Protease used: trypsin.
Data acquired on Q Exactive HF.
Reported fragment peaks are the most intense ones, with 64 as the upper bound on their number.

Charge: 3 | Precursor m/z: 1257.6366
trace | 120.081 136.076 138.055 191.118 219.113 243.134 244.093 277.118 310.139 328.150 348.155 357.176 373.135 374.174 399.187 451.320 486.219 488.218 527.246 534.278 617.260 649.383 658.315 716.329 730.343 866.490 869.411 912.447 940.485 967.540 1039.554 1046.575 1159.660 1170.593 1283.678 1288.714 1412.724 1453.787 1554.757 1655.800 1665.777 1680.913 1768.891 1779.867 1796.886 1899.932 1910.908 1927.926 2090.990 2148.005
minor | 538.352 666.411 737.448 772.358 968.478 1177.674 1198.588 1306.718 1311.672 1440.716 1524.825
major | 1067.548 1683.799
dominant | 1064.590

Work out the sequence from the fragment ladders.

Charge 3+ and m/z 1257.6366 put the neutral mass of the precursor at 3769.888 Da.

y ions read from the C-terminal end; the starting point is water plus a proton (19.018):
y1 451.320: +432.302 = K(+304.21)
y2 538.352: +87.032 = S
y3 666.411: +128.059 = Q
y4 737.448: +71.037 = A
y5 866.490: +129.042 = E
y6 967.540: +101.050 = T
y7 1064.590: +97.050 = P
y8 1177.674: +113.084 = L/I
y9 1306.718: +129.044 = E
y10 1453.787: +147.069 = F
y11 1524.825: +71.038 = A
y ion 1680.913: +156.088 = possibly R, or G + V (order not shown)
Spacing between the final y ion and MH+: 2089.98 = an unassigned stretch

With a proton (1.007) as the starting point, the b ladder from the N-terminus reads:
b ion 658.315: +657.308 = an unassigned stretch
b ion 772.358: +114.043 = N
b ion 869.411: +97.053 = P
b ion 968.478: +99.067 = V
b ion 1067.548: +99.070 = V
b ion 1198.588: +131.040 = M
b ion 1311.672: +113.084 = L/I
b ion 1440.716: +129.044 = E
b ion 1554.757: +114.041 = N
b ion 1683.799: +129.042 = E
b ion 1796.886: +113.087 = L/I
b ion 1927.926: +131.040 = M
b ion 2090.990: +163.064 = Y
b ion 2148.005: +57.015 = G

Across the two ladders, b 2148.005 to the complement of y 1524.825: 99.07 = V

Partial sequence: [657.308 Da]NPVVMLENELMYGVAFELPTEAQSK[TMTpro]. Mass does not tell L from I, so L stands for either.

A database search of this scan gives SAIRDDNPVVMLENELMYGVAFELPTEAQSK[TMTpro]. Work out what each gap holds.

657.308 = SAIRDD (calculated 657.308)
Calculated mass 3769.887 Da; observed 3769.888 Da.

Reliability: confident, 99%
Peak identities: y1 = 451.320 | y2 = 538.352 | y3 = 666.411 | y4 = 737.448 | y5 = 866.490 | y6 = 967.540 | y7 = 1064.590 | y8 = 1177.674 | y9 = 1306.718 | y10 = 1453.787 | y11 = 1524.825 | y13 = 1680.913 | b6 = 658.315 | b7 = 772.358 | b8 = 869.411 | b9 = 968.478 | b10 = 1067.548 | b10++ = 534.278 | b11 = 1198.588 | b12 = 1311.672 | b13 = 1440.716 | b14 = 1554.757 | b15 = 1683.799 | b16 = 1796.886 | b17 = 1927.926 | b18 = 2090.990 | b19 = 2148.005 | y3-NH3 = 649.383 | y7-H2O = 1046.575 | y8-H2O = 1159.660 | y9-H2O = 1288.714 | b15-H2O = 1665.777 | b16-NH3 = 1779.867 | b17-NH3 = 1910.908 | a9 = 940.485 | a10 = 1039.554 | a11 = 1170.593 | a12 = 1283.678 | a13 = 1412.724 | a15 = 1655.800 | a16 = 1768.891 | a17 = 1899.932 | internal AF-CO = 191.118 | internal AF = 219.113 | internal LE = 243.134 | internal EN = 244.093 | internal FE = 277.118 | internal PTE-H2O = 310.139 | internal PTE = 328.150 | internal AFE = 348.155 | internal LEN = 357.176 | internal ENE = 373.135 | internal MLE = 374.174 | internal PTEA = 399.187 | internal LENE = 486.219 | internal MLEN = 488.218 | internal PTEAQ = 527.246 | immonium F = 120.081 | immonium Y = 136.076